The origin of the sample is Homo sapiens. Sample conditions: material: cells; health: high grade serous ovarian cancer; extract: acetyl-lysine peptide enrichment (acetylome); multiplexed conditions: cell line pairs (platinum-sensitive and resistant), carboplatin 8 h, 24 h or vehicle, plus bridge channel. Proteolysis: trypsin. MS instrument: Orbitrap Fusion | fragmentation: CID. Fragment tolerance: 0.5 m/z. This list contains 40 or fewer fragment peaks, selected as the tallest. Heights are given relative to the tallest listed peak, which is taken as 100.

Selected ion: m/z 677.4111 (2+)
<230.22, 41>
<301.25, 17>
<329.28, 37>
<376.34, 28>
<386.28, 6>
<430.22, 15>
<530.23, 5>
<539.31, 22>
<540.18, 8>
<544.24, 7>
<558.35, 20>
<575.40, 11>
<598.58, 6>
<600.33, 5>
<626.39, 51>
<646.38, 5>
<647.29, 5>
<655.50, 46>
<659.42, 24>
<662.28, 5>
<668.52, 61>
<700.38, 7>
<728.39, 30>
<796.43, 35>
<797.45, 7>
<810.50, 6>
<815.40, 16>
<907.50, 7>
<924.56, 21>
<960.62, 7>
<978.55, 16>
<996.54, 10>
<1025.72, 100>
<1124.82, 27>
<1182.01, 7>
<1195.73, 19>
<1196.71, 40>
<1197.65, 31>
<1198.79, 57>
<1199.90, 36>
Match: (tmt)-VTQK(ac)SYK(tmt) [99%]
Modified residues: a TMT 6/10/11-plex tag on the N-terminus, acetylation on K4 and a TMT 6/10/11-plex tag on K7 | Bonds covered: 6 of 6 | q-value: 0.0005 | Protein: Keratin, type II cytoskeletal 8 (KRT8, P05787) | Residues the ladder does not order: none
Identified fragments: a1 at 301.25 | b1 at 329.28 | y1 at 376.34 | b2 at 430.22 | a3 at 530.23 | y2 at 539.31 | y2 13C at 540.18 | b3 at 558.35 | y3 at 626.39 | p-H2O^2 at 668.52 | a4 at 700.38 | b4 at 728.39 | y4 at 796.43 | b5 at 815.40 | y5-NH3 at 907.50 | y5 at 924.56 | b6-H2O at 960.62 | b6 at 978.55 | y6 at 1025.72